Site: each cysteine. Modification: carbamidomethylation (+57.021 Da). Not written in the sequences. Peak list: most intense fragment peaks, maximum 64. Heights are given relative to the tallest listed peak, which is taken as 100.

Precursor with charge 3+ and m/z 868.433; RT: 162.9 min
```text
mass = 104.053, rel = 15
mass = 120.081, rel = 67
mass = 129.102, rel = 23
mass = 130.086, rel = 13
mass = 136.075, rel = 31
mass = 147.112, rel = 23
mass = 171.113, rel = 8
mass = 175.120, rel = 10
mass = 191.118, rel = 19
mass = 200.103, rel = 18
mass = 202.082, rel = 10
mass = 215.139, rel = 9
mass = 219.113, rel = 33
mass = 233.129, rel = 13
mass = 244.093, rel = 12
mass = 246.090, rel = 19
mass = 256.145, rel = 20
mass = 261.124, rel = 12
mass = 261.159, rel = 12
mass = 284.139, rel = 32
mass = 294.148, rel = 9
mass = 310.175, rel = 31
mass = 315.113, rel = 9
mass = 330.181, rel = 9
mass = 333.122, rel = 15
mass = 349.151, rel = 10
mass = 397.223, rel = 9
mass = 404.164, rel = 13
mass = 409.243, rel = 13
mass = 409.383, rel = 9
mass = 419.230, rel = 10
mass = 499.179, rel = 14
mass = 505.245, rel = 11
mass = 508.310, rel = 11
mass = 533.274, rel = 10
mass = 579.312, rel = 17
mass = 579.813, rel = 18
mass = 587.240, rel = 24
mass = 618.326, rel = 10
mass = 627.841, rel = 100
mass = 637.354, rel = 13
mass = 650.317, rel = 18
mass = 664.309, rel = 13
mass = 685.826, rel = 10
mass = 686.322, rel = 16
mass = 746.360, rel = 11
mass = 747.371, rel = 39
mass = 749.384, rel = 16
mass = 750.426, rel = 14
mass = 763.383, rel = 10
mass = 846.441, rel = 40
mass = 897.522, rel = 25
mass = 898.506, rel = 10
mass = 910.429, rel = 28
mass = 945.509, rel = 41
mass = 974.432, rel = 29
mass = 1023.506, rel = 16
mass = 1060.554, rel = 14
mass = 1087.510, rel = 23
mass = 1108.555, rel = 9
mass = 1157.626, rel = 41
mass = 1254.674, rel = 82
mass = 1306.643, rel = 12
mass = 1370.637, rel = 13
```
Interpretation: MNSFLAVAQGSNEPPYFLEVVYK
Estimated confidence: 99%
Next best: nothing close
Chemical formula: C121H179N27O35S | Theoretical neutral mass: 2602.2778 Da | Measured neutral mass: 2602.277 Da
Peak labels: 147.112 [y1]; 310.175 [y2]; 409.243 [y3]; 508.310 [y4]; 637.354 [y5]; 1157.626 [y9]; 579.312 [y9^2]; 1254.674 [y10]; 627.841 [y10^2]; 749.384 [y12^2]; 246.090 [b2]; 333.122 [b3]; 664.309 [b6]; 763.383 [b7]; 129.102 [y1-18]; 130.086 [y1-17]; 315.113 [b3-18]; 746.360 [b7-17]; 171.113 [internal AV]; 200.103 [internal AQ]; 202.082 [internal NS]; 233.129 [internal PY-28]; 244.093 [internal NE]; 261.124 [internal PY]; 261.159 [internal FL]; 349.151 [internal NSF]; 419.230 [internal SFLA]; 505.245 [internal PPYF]; 618.326 [internal PPYFL]; 650.317 [internal PYFLE]; 747.371 [internal PPYFLE]; 104.053 [immonium M]; 120.081 [immonium F]; 136.075 [immonium Y]; 579.813 [y9^2 13C]

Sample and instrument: The sample material stems from Dreissena rostriformis bugensis. Conditions of this sample: material: digestive gland. Proteolytic enzyme: trypsin. Spectra from Q Exactive HF-X.